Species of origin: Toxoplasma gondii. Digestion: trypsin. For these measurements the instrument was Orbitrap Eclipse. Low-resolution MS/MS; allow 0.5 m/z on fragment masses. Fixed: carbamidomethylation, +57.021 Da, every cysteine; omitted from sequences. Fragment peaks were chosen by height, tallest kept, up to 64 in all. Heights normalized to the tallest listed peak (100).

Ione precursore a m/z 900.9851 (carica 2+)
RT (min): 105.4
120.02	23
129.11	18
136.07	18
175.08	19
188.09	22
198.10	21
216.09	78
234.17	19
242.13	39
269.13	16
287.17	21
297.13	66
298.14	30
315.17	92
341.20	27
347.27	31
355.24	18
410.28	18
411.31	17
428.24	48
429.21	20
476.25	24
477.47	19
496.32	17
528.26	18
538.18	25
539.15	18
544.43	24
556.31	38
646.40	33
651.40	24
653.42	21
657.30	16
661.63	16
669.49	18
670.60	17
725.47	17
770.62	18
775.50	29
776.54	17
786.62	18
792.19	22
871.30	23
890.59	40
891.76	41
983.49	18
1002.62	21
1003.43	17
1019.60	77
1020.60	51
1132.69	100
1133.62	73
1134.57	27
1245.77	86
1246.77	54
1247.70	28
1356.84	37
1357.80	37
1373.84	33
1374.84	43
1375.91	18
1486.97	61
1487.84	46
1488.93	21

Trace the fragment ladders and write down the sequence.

Precursor record: m/z 900.9851 | charge 2+ | neutral mass 1799.956 Da.

y ladder (C-terminus first), start = water + proton (19.018):
y2 234.17: +215.15 = a gap, perhaps K/Q + S, or N + T
y3 347.27: +113.10 = L/I
y4 476.25: +128.98 = E
y6 646.40: +170.15 = a gap, perhaps A + V, or G + L/I
y7 775.50: +129.10 = E
y8 890.59: +115.09 = D
y9 1019.60: +129.01 = E
y10 1132.69: +113.09 = L/I
y11 1245.77: +113.08 = L/I
y12 1373.84: +128.07 = K/Q
y13 1486.97: +113.13 = L/I
End of the y ladder to MH+: 313.99 = a gap, perhaps K/Q + W

b-ion series, N-terminus onward, starting at 1.007 (a proton):
b2 216.09: +215.08 = a gap, perhaps K/Q + S, or N + T
b3 315.17: +99.08 = V
b4 428.24: +113.07 = L/I
b5 556.31: +128.07 = K/Q
b6 669.49: +113.18 = L/I

From these steps alone: <gap 215.08>VL(K/Q)LLEDE<gap 170.15>EL<gap 215.15>. I and L are not distinguished.

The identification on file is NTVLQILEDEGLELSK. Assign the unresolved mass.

NT weighs 215.091, for the gap of 215.08.
GL weighs 170.106, for the gap of 170.15.
SK weighs 215.127, for the gap of 215.15.
Calculated mass 1799.952 Da; observed 1799.956 Da.

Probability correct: 0.99
Peak annotations: 129.11 = y1-H2O, 188.09 = a2, 198.10 = b2-H2O, 216.09 = b2, 234.17 = y2, 287.17 = a3, 297.13 = b3-H2O, 315.17 = b3, 347.27 = y3, 410.28 = b4-H2O, 428.24 = b4, 476.25 = y4, 528.26 = a5, 538.18 = b5-H2O, 556.31 = b5, 646.40 = y6, 651.40 = b6-H2O, 669.49 = b6, 775.50 = y7, 776.54 = y7 isotope, 890.59 = y8, 891.76 = precursor-H2O++, 1002.62 = y9-NH3, 1003.43 = y9-NH3 isotope, 1019.60 = y9, 1020.60 = y9 isotope, 1132.69 = y10, 1133.62 = y10 isotope, 1245.77 = y11, 1246.77 = y11 isotope, 1373.84 = y12, 1486.97 = y13, 1487.84 = y13 isotope